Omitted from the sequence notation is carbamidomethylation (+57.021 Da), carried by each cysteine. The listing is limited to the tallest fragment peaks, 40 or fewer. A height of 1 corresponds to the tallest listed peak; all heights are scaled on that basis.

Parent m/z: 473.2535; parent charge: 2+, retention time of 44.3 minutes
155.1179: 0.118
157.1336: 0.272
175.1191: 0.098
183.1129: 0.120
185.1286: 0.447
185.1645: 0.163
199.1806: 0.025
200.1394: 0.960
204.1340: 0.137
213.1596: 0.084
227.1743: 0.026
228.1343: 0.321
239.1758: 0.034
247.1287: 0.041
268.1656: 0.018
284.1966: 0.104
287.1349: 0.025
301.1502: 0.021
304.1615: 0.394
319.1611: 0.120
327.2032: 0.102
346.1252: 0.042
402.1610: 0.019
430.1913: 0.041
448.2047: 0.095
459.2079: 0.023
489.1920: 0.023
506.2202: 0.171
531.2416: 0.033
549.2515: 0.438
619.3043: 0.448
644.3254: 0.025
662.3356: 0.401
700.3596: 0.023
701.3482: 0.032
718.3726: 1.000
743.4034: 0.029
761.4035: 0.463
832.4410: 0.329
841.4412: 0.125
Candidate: NIVLSDER (confidence 0.99)
Molecular formula: C39H68N12O15; Calculated monoisotopic mass: 944.4927 Da; Bond coverage: 5 of 7; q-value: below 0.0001; Source protein: Leucine--tRNA ligase subunit beta (leuS', O67646); Location: 256-263; Species: Aquifex aeolicus; Observed mass: 944.492 Da
Annotated peaks:
175.1191 → y1
185.1645 → int IV-CO
200.1394 → a2
213.1596 → int IV
228.1343 → b2
287.1349 → y2-NH3
301.1502 → y5-H2O++
304.1615 → y2
327.2032 → b3
402.1610 → y3-NH3
489.1920 → y4-NH3
506.2202 → y4
619.3043 → y5
700.3596 → y6-H2O
701.3482 → y6-NH3
718.3726 → y6
Apparently also in the isolation window: IAVITEDGK (2+, m/z 473.27): b2 185.1286, y2 204.1340, b3 284.1966, y3 319.1611, y4 448.2047, y5 549.2515, y6 662.3356, y7 761.4035, y8 832.4410

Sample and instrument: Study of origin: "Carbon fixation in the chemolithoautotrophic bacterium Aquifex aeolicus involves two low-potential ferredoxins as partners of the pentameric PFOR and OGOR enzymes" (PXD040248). Material from Aquifex aeolicus was analysed. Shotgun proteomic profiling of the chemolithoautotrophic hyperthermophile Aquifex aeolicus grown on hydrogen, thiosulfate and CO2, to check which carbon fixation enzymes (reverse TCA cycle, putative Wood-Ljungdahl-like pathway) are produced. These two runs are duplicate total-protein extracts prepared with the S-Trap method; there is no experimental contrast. Conditions of this sample: strain: VF5; material: cells; medium: SME mineral medium with thiosulfate under H2/CO2; time: late exponential phase; extract: total protein extract (5% SDS), S-Trap digestion. Proteins were digested with trypsin. Spectra were acquired by HCD fragmentation; the instrument was Q Exactive.